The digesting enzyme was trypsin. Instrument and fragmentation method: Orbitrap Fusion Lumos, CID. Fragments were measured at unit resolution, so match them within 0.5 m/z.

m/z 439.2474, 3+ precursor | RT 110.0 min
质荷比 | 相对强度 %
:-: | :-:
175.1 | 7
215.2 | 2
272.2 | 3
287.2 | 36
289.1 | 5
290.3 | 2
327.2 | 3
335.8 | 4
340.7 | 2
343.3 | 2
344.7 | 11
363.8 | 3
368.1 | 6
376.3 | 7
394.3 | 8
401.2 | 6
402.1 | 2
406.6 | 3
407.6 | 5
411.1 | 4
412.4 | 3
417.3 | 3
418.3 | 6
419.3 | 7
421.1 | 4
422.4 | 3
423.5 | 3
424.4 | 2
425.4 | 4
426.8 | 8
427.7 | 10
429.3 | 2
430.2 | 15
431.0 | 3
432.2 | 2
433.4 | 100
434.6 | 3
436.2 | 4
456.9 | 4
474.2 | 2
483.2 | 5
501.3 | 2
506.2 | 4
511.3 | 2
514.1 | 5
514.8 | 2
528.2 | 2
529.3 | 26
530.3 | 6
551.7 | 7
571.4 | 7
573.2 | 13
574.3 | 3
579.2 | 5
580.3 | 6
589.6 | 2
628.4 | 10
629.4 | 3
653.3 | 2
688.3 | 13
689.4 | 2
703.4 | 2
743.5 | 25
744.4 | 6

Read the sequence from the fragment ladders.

Precursor: m/z 439.2474; charge: 3+; neutral mass: 1314.720 Da.

Start at 19.018 (water plus a proton) and follow the y series from the C-terminus:
y1 175.1: +156.1 = R
y2 289.1: +114.0 = N
y3 436.2: +147.1 = F
y4 573.2: +137.0 = H
y5 688.3: +115.1 = D
Remainder from the last y ion to MH+: 627.4 = residues not identified by this step

b-ion ladder, read starting at the N-terminus, from a single proton (1.007):
b1 343.3: +342.3 = L/I with the terminal +229.16
b2 430.2: +86.9 = S
b3 529.3: +99.1 = V
b4 628.4: +99.1 = V
b5 743.5: +115.1 = D

Record: peptide (tmt)-LSVVDHFNR, matched; mass 1314.725 Da, calculated. The masses do not tell L from I, so that choice is not read from the ladders.

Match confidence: 0.99
Annotation: 175.1 = y1 | 289.1 = y2 | 436.2 = y3 | 573.2 = y4 | 287.2 = y4^2+ | 688.3 = y5 | 344.7 = y5^2+ | 394.3 = y6^2+ | 343.3 = b1 | 430.2 = b2 | 529.3 = b3 | 628.4 = b4 | 743.5 = b5 | 511.3 = b3-18 | 433.4 = precursor-18^3+ | 431.0 = b2 iso1 | 530.3 = b3 iso1 | 574.3 = y4 iso1 | 629.4 = b4 iso1 | 689.4 = y5 iso1 | 744.4 = b5 iso1